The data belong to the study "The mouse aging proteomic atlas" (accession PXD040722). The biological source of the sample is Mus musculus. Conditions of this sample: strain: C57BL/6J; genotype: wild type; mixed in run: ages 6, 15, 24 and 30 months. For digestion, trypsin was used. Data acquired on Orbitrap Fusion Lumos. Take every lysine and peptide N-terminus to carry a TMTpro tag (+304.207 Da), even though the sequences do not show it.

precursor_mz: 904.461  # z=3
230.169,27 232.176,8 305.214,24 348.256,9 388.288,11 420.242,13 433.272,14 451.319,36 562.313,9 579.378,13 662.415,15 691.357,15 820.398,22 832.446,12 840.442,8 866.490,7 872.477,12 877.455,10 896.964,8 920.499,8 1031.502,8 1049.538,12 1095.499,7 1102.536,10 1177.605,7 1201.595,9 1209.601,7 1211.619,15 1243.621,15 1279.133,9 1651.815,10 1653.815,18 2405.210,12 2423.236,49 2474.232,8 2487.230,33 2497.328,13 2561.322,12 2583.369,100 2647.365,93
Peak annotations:
- 451.319: y1+
- 305.214: cleaved tag
- 820.398: b4+
- 662.415: y3-CH4SO+
- 691.357: b3+
- 433.272: b1+
- 579.378: y2+
- 1049.538: y6-CH4SO+
- 1102.536: b7-CH4SO+
- 562.313: b2+
- 1031.502: b6-CH4SO+
- 920.499: y5-CH4SO+
- 1095.499: b6+
Peptide candidates:
#1 QEEEM[Oxidation]QAKEEEM[Oxidation]QK - almost certain, 99%
Modified residues: oxidation on M5 and oxidation on M12; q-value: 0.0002; Order not fixed by the main ion series: M5-Q6, A7-M12